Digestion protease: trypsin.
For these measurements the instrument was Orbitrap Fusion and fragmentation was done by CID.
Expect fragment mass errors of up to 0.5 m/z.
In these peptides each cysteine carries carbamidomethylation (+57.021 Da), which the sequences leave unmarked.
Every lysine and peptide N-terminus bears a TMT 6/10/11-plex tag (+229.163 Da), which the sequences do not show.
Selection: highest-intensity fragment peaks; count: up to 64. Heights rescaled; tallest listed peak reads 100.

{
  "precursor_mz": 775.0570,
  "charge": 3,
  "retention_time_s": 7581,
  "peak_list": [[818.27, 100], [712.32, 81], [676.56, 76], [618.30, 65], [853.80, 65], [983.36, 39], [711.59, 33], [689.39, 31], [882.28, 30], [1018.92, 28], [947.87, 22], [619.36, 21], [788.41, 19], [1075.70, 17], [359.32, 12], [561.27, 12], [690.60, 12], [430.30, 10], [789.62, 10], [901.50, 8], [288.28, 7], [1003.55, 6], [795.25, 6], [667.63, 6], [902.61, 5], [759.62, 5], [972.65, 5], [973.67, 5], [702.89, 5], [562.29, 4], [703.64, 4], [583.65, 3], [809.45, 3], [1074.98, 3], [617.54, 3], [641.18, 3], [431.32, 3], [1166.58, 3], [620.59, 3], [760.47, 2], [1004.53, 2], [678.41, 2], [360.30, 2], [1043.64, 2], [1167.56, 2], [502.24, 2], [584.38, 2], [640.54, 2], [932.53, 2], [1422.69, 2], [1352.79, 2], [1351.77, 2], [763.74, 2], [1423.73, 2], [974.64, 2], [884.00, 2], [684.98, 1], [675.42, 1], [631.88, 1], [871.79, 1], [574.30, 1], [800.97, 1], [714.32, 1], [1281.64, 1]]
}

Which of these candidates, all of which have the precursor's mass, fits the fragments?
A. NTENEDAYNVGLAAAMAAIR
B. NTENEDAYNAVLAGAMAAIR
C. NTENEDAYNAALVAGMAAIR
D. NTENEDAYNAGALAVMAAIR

It is C, NTENEDAYNAALVAGMAAIR.

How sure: very high, 99%
Peaks accounted for: 288.28: y2 | 359.32: y3 | 360.30: y3 iso1 | 430.30: y4 | 431.32: y4 iso1 | 561.27: y5 | 562.29: y5 iso1 | 574.30: b3 | 618.30: y6 | 619.36: y6 iso1 | 676.56: b10^2 | 689.39: y7 | 702.89: b11-H2O^2 | 712.32: b11^2 | 788.41: y8 | 818.27: b13^2 or y16^2 | 853.80: b14^2 | 882.28: b15^2 | 901.50: y9 | 902.61: y9 iso1 | 947.87: b16^2 | 972.65: y10 | 983.36: b17^2 | 1003.55: b7 | 1004.53: b7 iso1 | 1018.92: b18^2 | 1043.64: y11 | 1074.98: b19^2 | 1166.58: b8 | 1167.56: b8 iso1 | 1422.69: b11 | 1423.73: b11 iso1